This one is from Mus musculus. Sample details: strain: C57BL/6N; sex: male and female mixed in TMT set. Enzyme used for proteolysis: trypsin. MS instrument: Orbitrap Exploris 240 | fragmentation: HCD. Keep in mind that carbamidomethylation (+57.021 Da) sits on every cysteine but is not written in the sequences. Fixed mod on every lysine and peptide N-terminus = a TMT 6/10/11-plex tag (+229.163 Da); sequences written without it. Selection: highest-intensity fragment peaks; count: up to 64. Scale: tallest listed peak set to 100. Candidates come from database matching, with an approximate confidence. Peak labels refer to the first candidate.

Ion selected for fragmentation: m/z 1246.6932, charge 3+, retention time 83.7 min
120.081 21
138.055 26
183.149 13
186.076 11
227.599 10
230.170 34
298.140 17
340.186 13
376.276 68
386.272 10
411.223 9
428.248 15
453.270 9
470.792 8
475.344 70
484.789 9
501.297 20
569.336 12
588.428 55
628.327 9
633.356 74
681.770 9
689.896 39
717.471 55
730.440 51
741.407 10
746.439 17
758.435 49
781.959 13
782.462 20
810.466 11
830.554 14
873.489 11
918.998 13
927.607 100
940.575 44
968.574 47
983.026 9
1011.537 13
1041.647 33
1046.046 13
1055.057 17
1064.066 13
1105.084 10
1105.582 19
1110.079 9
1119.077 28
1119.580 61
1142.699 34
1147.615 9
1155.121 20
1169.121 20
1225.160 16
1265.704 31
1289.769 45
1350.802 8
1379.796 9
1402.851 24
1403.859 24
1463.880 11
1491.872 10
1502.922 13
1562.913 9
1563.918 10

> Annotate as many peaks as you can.
y1 +K at 376.276 | y2 +V at 475.344 | y3 +I at 588.428 | y4 +E at 717.471 | y5 +L at 830.554 | y6 +P at 927.607 | y7 +N at 1041.647 | y8 +T at 1142.699 | y9 +F at 1289.769 | y10 +I at 1402.851 | b1 +R at 386.272 | b2 +D at 501.297 | b5 +GSI at 758.435 | b6^2 +P at 428.248 | b7 +L at 968.574 | b7^2 at 484.789 | b10 +PAE at 1265.704 | b10^2 at 633.356 | b11^2 +I at 689.896 | b12 +L at 1491.872 | b12^2 at 746.439 | b13 +A at 1562.913 | b13^2 at 781.959 | b14^2 +G at 810.466 | b16^2 +GC at 918.998 | b18^2 +AG at 983.026 | b19^2 +G at 1011.537 | b20^2 +S at 1055.057 | b21^2 +Q at 1119.077 | b23^2 +VI at 1225.160 | b4-NH3 at 628.327 | b5-NH3 at 741.407 | b20-H2O^2 at 1046.046 | b21-H2O^2 at 1110.079 | a5 at 730.440 | a7 at 940.575 | a12 at 1463.880 | internal PAE at 298.140 | internal PLE at 340.186 | internal LPAE at 411.223 | internal PLEI at 453.270 | immonium F at 120.081 | intact tag at 230.170 | b13^2 iso1 at 782.462 | b21^2 iso1 at 1119.580 | y10 iso1 at 1403.859 | b13 iso1 at 1563.918

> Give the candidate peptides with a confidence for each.
RDGSIPLPAEILAGGCAGGSQVIFTNPLEIVK
Confidence: 99%

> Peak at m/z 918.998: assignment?
The identity of the m/z 918.998 peak is b16^2: the first 16 residues (RDGSIPLPAEILAGGC), charge 2+.

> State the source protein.
Electrogenic aspartate/glutamate antiporter SLC25A12, mitochondrial (Slc25a12, Q8BH59), residues 420 to 451.

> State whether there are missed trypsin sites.
The missed-cleavage count is 1, with no cut after R1.

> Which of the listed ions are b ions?
b1, b2, b5, b6, b7, b10, b11, b12, b13, b14, b16, b18, b19, b20, b21 and b23.